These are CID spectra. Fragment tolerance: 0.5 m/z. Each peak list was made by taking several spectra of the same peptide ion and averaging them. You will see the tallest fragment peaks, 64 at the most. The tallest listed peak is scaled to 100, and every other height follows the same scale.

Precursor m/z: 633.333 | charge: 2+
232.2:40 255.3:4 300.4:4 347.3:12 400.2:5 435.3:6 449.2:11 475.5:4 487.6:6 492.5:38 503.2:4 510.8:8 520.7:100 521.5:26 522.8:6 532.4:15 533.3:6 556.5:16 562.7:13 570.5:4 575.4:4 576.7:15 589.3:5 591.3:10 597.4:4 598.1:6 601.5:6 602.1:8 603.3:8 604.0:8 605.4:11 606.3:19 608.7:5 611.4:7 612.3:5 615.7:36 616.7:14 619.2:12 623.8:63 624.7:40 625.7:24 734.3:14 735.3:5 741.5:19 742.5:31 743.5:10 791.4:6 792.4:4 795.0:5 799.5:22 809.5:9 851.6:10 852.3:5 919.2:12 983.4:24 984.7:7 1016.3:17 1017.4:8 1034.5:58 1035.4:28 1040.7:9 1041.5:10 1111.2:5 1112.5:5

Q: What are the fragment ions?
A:
mz,ion
232.2,y2
347.3,y3
475.5,y4
532.4,y5
742.5,y7
799.5,y8
400.2,y8²⁺
983.4,y10
492.5,y10²⁺
1040.7,y11
520.7,y11²⁺
556.5,y12²⁺
734.3,b9
791.4,b10
1034.5,b12
449.2,b6-H2O
255.3,a4
533.3,y5 13C
735.3,b9 13C
743.5,y7 13C
792.4,b10 13C
1035.4,b12 13C

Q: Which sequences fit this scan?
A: GPAGPSGPIGKDGR
Confidence: very strong, 99%
Next best: nothing close

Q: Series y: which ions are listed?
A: y2, y3, y4, y5, y7, y8, y10, y11 and y12.

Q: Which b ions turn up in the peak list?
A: b9, b10 and b12.

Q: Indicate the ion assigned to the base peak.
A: m/z 520.7: y11²⁺, the last 11 residues (GPSGPIGKDGR), charge 2+.

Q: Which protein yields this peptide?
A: Collagen alpha-2(I) chain (Col1a2, P02466), residues 1060 to 1073.